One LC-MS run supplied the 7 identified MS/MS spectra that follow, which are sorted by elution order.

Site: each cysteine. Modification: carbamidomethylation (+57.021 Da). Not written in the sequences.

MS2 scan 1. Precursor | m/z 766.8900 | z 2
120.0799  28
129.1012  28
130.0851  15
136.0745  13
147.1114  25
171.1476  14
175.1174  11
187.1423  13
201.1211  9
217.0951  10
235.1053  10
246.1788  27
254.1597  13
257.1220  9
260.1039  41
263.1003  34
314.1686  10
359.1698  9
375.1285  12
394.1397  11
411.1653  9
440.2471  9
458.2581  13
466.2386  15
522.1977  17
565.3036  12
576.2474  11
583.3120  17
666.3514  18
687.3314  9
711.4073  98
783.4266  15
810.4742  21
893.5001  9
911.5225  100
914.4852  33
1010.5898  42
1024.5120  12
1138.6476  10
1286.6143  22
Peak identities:
147.1114 y1
246.1788 y2
458.2581 y4
711.4073 y6
810.4742 y7
911.5225 y8
1010.5898 y9
1138.6476 y10
263.1003 b2
394.1397 b3
522.1977 b4
1286.6143 b11
129.1012 y1-H2O
130.0851 y1-NH3
440.2471 y4-H2O
235.1053 a2
201.1211 internal VT
254.1597 internal PR
260.1039 internal MQ
359.1698 internal MQV
375.1285 internal DMQ
466.2386 internal PRPD
565.3036 internal PRPDV
120.0799 immonium F
Plausible peptides:
1. FDMQVTVPRPDVK at M+1, probability 90%
PTMs: none | Calculated monoisotopic mass: 1530.7864 Da | Bonds covered: 9 of 12 | Protein: ATP-dependent zinc metalloprotease YME1L1 (YME1L1, Q96TA2)

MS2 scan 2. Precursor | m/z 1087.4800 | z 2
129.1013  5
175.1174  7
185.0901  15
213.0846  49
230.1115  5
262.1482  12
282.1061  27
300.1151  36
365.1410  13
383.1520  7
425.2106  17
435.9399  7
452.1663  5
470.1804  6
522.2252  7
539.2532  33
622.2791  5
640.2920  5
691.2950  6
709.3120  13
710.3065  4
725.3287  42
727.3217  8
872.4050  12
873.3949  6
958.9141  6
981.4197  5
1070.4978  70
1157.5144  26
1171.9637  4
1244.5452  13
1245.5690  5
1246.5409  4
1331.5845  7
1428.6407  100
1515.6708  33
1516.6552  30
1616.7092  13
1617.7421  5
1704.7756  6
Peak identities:
175.1174 y1
262.1482 y2
425.2106 y3
539.2532 y4
725.3287 y5
872.4050 y6
1070.4978 y8
1157.5144 y9
1244.5452 y10
1331.5845 y11
1428.6407 y12
1515.6708 y13
1616.7092 y14
522.2252 y4-NH3
640.2920 b7-H2O
727.3217 b8-H2O
185.0901 internal SP
213.0846 internal PD
282.1061 internal SPD-H2O
300.1151 internal SPD
365.1410 internal NYS
Plausible peptides:
1. LGSPDSTSPSSSPTFWNYSR at M+1, probability 90%
PTMs: none | Calculated monoisotopic mass: 2171.9760 Da | Bonds covered: 13 of 19 | Protein: Transmembrane protein 209 (TMEM209, Q96SK2)

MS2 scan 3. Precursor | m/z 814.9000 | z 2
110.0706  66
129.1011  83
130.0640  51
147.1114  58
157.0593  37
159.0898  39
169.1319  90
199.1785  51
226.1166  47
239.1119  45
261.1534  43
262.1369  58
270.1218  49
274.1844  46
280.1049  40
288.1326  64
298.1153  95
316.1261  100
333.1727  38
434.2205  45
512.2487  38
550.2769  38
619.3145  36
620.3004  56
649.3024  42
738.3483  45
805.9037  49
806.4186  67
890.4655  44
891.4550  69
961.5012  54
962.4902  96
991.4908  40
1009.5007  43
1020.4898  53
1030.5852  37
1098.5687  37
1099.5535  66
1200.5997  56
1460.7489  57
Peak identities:
147.1114 y1
262.1369 y2
333.1727 y3
434.2205 y4
620.3004 y5
891.4550 y8
962.4902 y9
1099.5535 y10
550.2769 y10++
1200.5997 y11
316.1261 b2
738.3483 b6
1009.5007 b9
129.1011 y1-H2O
298.1153 b2-H2O
512.2487 b4-H2O
649.3024 b5-H2O
991.4908 b9-H2O
288.1326 a2
805.9037 parent-H2O++
239.1119 internal TH
110.0706 immonium H
159.0898 immonium W
Plausible peptides:
1. EWITHATGIWTAN[Deamidated]K, probability 99%
PTMs: deamidation on N13 | Calculated monoisotopic mass: 1627.7995 Da | Precursor mass error: -8.6 ppm | Bonds covered: 10 of 13 | Protein: Carboxypeptidase A5 (CPA5, Q8WXQ8)

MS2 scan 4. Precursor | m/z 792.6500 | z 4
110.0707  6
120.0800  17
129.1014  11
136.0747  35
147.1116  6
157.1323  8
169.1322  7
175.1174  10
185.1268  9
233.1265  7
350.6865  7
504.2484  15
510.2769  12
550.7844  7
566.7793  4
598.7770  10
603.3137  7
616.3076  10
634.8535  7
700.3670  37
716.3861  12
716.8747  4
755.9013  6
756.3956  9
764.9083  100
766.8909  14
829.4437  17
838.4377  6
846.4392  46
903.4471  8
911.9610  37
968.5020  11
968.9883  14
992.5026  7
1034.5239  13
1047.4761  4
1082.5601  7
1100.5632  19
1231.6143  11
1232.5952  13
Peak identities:
175.1174 y1
504.2484 y4
603.3137 y5
700.3670 y6
350.6865 y6++
634.8535 y11++
716.3861 y12++
764.9083 y13++
510.2769 y13+++
846.4392 y14++
911.9610 y15++
968.5020 y16++
185.1268 b2
1100.5632 b10
550.7844 b10++
1231.6143 b11
616.3076 b11++
755.9013 y13-H2O++
756.3956 y13-NH3++
903.4471 y15-NH3++
1082.5601 b10-H2O
157.1323 a2
110.0707 immonium H
136.0747 immonium Y
Plausible peptides:
1. ALISIHSYSQMLMYPYGRLLEPVSNQR at M+1, probability 90%
PTMs: none | Calculated monoisotopic mass: 3165.6103 Da | Bonds covered: 12 of 26 | Protein: Carboxypeptidase A5 (CPA5, Q8WXQ8)

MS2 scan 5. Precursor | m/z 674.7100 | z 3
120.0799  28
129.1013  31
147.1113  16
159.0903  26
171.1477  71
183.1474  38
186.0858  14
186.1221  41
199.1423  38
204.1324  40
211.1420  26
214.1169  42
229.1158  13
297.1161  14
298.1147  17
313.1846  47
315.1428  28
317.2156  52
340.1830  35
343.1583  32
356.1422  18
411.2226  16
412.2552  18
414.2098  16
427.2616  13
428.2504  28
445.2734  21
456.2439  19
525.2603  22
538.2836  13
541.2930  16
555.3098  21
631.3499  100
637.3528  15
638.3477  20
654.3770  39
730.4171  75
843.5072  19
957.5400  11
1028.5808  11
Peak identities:
147.1113 y1
204.1324 y2
317.2156 y3
445.2734 y4
631.3499 y5
730.4171 y6
843.5072 y7
957.5400 y8
1028.5808 y9
199.1423 b2
313.1846 b3
412.2552 b4
541.2930 b5
654.3770 b6
129.1013 y1-H2O
186.1221 y2-H2O
427.2616 y4-H2O
428.2504 y4-NH3
637.3528 b6-NH3
171.1477 a2
183.1474 internal LP-CO
186.0858 internal AN
211.1420 internal LP
214.1169 internal VN
229.1158 internal VE
315.1428 internal WQ
340.1830 internal ELP
343.1583 internal NVE
411.2226 internal PIEA
414.2098 internal VWQ
456.2439 internal NVEL
525.2603 internal PIEAN
638.3477 internal PIEANL
159.0903 immonium W
Plausible peptides:
1. VVNVELPIEANLVWQLGK at M+1, probability 90%
PTMs: none | Calculated monoisotopic mass: 2020.1357 Da | Bonds covered: 14 of 17 | Protein: Heat shock protein 105 kDa (HSPH1, Q92598)

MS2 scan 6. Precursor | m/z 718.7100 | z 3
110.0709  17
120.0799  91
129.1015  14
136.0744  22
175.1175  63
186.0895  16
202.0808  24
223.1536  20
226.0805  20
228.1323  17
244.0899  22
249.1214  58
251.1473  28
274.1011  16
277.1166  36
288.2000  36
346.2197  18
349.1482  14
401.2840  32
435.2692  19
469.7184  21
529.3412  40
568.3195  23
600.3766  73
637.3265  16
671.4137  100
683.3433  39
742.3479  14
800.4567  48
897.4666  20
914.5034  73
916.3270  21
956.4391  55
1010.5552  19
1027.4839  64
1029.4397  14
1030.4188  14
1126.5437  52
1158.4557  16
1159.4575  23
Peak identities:
175.1175 y1
288.2000 y2
401.2840 y3
529.3412 y4
600.3766 y5
671.4137 y6
800.4567 y7
914.5034 y8
251.1473 b2
568.3195 b5
683.3433 b6
956.4391 b9
1027.4839 b10
1126.5437 b11
897.4666 y8-NH3
1010.5552 y9-NH3
346.2197 b3-H2O
469.7184 b9-H2O++
223.1536 a2
226.0805 internal NE-H2O
228.1323 internal LN
244.0899 internal NE
274.1011 internal DTG
110.0709 immonium H
120.0799 immonium F
Plausible peptides:
1. HILGFDTGDAVLNEAAQILR at M+1, probability 90%
PTMs: none | Calculated monoisotopic mass: 2152.1277 Da | Bonds covered: 14 of 19 | Protein: RNA transcription, translation and transport factor protein (RTRAF, Q9Y224)

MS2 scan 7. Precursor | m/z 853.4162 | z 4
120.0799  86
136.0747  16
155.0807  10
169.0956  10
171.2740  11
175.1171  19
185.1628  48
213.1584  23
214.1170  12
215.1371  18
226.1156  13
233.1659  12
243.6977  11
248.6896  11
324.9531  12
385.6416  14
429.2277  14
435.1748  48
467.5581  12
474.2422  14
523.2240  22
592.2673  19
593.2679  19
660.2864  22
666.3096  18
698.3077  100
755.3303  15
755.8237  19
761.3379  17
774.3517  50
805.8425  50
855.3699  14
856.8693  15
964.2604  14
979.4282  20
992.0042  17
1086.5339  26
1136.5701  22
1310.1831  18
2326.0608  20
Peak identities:
175.1171 y1
523.2240 y4
660.2864 y5
761.3379 y6
979.4282 y8
592.2673 y10++
698.3077 y12++
755.3303 y13++
805.8425 y14++
855.3699 y15++
213.1584 b2
429.2277 b4
1086.5339 b10
185.1628 a2
215.1371 internal LT
120.0799 immonium F
Plausible peptides:
1. VLTDILNAMDIFIELVTNPDGFAFTHSM[Oxidation]NR, probability 90%
PTMs: oxidation on M28 | Calculated monoisotopic mass: 3409.6686 Da | Precursor mass error: -9.7 ppm | Bonds covered: 13 of 29 | Protein: Carboxypeptidase A5 (CPA5, Q8WXQ8)

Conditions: Source species: Homo sapiens. For digestion, trypsin was used. The method of fragmentation was HCD.